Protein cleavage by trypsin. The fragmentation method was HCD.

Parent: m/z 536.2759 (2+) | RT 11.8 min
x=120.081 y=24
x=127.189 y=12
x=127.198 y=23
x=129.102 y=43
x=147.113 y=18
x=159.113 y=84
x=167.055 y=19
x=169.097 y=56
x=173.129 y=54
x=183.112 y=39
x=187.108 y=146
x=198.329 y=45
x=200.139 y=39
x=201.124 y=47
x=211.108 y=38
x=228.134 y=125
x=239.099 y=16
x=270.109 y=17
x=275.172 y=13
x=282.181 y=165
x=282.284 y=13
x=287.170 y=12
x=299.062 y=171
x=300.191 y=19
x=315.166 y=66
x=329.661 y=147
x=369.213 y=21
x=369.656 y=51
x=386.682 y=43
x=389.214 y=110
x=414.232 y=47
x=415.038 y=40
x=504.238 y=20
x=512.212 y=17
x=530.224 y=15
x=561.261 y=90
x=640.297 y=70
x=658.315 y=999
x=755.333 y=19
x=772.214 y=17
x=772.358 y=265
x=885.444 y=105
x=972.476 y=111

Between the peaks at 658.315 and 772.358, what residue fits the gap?
Subtraction gives 114.043, which matches the residue mass of asparagine (N) (114.043).

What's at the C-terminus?
K, that is, lysine.

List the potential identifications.
VSLNPGDGGGAK
P(correct): 0.99

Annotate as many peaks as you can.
[(658.315, "y8"), (772.358, "y9"), (282.181, "b3-18"), (329.661, "y8(2+)"), (187.108, "b2"), (228.134, "internal LN"), (972.476, "y11"), (389.214, "y5"), (885.444, "y10"), (561.261, "y7"), (159.113, "a2"), (315.166, "y4-17"), (169.097, "b2-18"), (414.232, "b4"), (201.124, "y2-17"), (386.682, "y9(2+)"), (129.102, "y1-18"), (200.139, "y2-18"), (504.238, "y6"), (755.333, "y9-17"), (300.191, "b3"), (147.113, "y1"), (270.109, "internal PGD"), (275.172, "y3")]

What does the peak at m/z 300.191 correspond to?
The peak at m/z 300.191 belongs to b3, i.e. the first 3 residues (VSL), charge 1+.

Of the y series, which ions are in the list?
y1, y3, y5, y6, y7, y8, y9, y10 and y11.